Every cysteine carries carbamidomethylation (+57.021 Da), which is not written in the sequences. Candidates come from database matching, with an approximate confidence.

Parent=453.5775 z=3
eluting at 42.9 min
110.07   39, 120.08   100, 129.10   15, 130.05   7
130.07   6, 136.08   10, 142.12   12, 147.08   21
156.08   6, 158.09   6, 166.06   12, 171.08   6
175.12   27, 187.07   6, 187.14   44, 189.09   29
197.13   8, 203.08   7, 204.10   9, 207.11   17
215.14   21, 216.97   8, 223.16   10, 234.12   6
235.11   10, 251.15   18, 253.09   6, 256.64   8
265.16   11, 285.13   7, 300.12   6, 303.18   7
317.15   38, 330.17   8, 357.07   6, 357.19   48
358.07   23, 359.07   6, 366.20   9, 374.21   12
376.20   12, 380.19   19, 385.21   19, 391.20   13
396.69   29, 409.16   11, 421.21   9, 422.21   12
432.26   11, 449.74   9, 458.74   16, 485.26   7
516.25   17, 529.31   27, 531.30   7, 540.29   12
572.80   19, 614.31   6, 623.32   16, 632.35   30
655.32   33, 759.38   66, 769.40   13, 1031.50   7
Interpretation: LTLDFHTNK[GG]R, probability 0.99
Mods: a diglycine remnant of ubiquitin on K9
Matched intensity: 39%
Cleavages seen: 8 of 9
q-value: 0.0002
Protein's organism: Phaffia rhodozyma
Peak annotations:
immonium H	110.07
immonium F	120.08
y1-NH3+	158.09
y1+	175.12
a2+	187.14
b2-H2O+	197.13
b2+	215.14
internal TLD	330.17
y5-H2O++	376.20
y5++	385.21
y6-H2O++	449.74
y6++	458.74
y7++	516.25
y3+	531.30
y8++	572.80
y9-H2O++	614.31
y9++	623.32
y4+	632.35
y5+	769.40
y7+	1031.50

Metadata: Organism(s): Phaffia rhodozyma. Sample details: strain: CBS 6938; genotype: wild type; material: cells; time: 12 h culture; extract: K-ε-GG ubiquitin remnant peptide enrichment. Proteins were proteolysed with trypsin. Acquisition details: instrument Q Exactive HF-X, fragmentation HCD.